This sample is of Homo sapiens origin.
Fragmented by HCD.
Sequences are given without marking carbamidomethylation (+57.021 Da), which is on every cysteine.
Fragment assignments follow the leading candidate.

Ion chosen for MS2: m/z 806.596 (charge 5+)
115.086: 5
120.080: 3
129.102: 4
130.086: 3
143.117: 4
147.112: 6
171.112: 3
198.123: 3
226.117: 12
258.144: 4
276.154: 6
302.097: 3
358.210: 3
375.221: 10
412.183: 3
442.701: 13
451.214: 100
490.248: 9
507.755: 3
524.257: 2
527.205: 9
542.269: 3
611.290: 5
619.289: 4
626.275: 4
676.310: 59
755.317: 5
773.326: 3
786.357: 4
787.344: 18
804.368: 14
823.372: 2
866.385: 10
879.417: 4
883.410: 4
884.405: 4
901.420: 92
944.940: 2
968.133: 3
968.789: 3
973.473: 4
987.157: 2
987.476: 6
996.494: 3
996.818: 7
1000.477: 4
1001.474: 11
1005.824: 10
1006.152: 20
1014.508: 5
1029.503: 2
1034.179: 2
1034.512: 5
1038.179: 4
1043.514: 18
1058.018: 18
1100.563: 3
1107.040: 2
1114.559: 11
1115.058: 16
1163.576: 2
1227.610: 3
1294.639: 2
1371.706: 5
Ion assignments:
- 120.080: imm(F)
- 129.102: y1-H2O
- 130.086: y1-NH3
- 143.117: internal-GL-CO
- 147.112: y1
- 171.112: internal-GL
- 198.123: internal-PQ-CO
- 226.117: internal-PQ
- 258.144: y2-H2O
- 276.154: y2
- 302.097: internal-GED
- 358.210: internal-PFL
- 375.221: y3
- 412.183: internal-PQGE
- 442.701: y8-NH3 2+
- 451.214: y8 2+
- 490.248: y4
- 507.755: y9 2+
- 527.205: internal-PQGED
- 619.289: y5
- 626.275: internal-PQGEDV
- 676.310: y6
- 786.357: y7-H2O
- 787.344: y7-NH3
- 804.368: y7
- 883.410: y8-H2O
- 901.420: y8
- 996.494: y9-H2O
- 1014.508: y9
- 1043.514: b27 3+
- 1371.706: y12
Matches:
* (ac)-MQNTPGLPQCGIRDFAKAVFSHCPFLLPQGEDVEK, probable, 90%
Bond coverage: 10 of 34 | Protein: m7GpppN-mRNA hydrolase (DCP2, Q8IU60) | Protein positions: 51-85 | Precursor neutral mass: 4027.944 Da